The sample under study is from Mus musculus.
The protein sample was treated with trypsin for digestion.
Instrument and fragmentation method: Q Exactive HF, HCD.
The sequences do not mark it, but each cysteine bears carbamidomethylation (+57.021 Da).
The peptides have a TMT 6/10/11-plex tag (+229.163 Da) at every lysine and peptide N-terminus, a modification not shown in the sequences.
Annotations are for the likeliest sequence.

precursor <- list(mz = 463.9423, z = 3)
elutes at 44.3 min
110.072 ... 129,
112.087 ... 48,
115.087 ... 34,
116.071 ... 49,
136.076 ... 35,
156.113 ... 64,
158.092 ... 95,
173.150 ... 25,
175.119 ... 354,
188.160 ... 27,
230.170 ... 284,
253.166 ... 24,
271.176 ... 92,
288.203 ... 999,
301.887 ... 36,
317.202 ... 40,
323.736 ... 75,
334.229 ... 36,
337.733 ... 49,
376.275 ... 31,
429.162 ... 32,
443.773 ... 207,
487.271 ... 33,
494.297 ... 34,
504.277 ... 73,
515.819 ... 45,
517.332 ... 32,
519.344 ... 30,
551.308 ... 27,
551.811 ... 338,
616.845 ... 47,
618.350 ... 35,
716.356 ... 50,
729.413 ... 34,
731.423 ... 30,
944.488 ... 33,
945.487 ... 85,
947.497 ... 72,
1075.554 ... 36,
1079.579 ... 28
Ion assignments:
- y1 +R, 175.119
- y2 +L, 288.203
- y4 +TD, 504.277
- y6 +PD, 716.356
- b1 +S, 317.202
- b2++ +K, 337.733
- b4++ +PD, 443.773
- b5++ +T, 494.297
- b6++ +D, 551.811
- y1-NH3, 158.092
- y2-NH3, 271.176
- int. PDTD, 429.162
- imm R-NH3, 112.087
- intact tag, 230.170
Putative IDs:
- SKPDTDLR: near certain
PTMs: only the fixed ones; Molecular formula: C54[13C]8H106N14[15N]2O19; Error: +1.5 ppm; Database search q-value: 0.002; Source protein: Titin (Ttn, A2ASS6); Location: 28010-28017; Species: Mus musculus; Measured neutral mass: 1388.805 Da